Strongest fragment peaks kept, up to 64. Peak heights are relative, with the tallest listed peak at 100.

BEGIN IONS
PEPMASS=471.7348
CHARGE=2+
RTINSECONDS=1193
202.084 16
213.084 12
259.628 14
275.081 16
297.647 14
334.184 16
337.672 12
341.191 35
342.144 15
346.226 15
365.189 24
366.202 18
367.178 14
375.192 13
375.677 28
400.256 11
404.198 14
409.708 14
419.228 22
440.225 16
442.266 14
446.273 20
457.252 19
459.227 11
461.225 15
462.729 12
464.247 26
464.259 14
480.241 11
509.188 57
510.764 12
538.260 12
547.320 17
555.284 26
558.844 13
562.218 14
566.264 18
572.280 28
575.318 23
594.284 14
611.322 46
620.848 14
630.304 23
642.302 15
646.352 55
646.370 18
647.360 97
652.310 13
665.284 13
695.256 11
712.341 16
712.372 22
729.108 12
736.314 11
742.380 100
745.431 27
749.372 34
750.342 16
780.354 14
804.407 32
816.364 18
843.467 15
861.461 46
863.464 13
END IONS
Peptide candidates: {"TETFVAM[Oxidation]K": "90%"}
Mods: oxidation on M7
Calculated mass: 941.4528 Da
Cleavages seen: 4 of 7
From protein: Glucose-6-phosphate 1-dehydrogenase (zwf, A0A0H3C940)
Position in protein: 311-318
Species: Caulobacter vibrioides
Precursor neutral mass: 941.455 Da
Labelled peaks:
m/z 611.322: y5
m/z 365.189: y3
m/z 712.372: y6
m/z 547.320: y5-64
m/z 464.259: y4
m/z 594.284: y5-17
m/z 297.647: y5-17(2+)
m/z 213.084: b2-18
m/z 462.729: precursor-18(2+)
m/z 400.256: y4-64

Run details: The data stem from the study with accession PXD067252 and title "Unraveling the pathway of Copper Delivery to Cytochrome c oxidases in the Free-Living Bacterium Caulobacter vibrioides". Species: Caulobacter vibrioides NA1000. Recorded for this sample: strain: NA1000; material: whole cells. Digestion: trypsin. Instrument for these spectra: timsTOF Pro.